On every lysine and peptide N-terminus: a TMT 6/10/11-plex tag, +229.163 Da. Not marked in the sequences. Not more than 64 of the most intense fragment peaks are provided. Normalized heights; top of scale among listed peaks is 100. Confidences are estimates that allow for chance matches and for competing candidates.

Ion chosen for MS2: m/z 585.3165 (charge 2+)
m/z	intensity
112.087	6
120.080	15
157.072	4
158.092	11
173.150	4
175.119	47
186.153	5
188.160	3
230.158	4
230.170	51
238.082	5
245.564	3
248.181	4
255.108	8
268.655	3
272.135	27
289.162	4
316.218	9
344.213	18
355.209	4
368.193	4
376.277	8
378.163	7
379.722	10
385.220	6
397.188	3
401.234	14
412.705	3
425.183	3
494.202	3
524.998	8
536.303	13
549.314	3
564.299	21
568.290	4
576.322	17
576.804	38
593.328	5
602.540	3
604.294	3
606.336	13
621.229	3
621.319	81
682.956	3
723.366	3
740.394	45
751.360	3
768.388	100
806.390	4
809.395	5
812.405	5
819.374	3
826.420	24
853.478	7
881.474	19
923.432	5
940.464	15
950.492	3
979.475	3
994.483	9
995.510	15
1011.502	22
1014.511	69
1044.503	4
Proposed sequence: NGYGFINR (65%); or NGYGFLNR (35%)
Interpreted peaks (top candidate): 175.119 y1 +R, 289.162 y2 +N, 549.314 y4 +FI, 606.336 y5 +G, 826.420 y7 +GY, 344.213 b1 +N, 401.234 b2 +G, 564.299 b3 +Y, 621.319 b4 +G, 768.388 b5 +F, 881.474 b6 +I, 995.510 b7 +N, 158.092 y1-NH3, 272.135 y2-NH3, 385.220 y3-NH3, 809.395 y7-NH3, 604.294 b4-NH3, 751.360 b5-NH3, 316.218 a1, 536.303 a3, 593.328 a4, 740.394 a5, 853.478 a6, 576.804 parent-NH3 2+, 425.183 internal GYGF, 112.087 immonium R-NH3, 120.080 immonium F, 230.170 cleaved tag

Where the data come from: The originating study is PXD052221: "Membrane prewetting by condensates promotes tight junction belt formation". The sample under study is from Canis lupus familiaris. The sample: strain: MDCK-II. Protease: trypsin. Mass spectrometer: Orbitrap Fusion Lumos.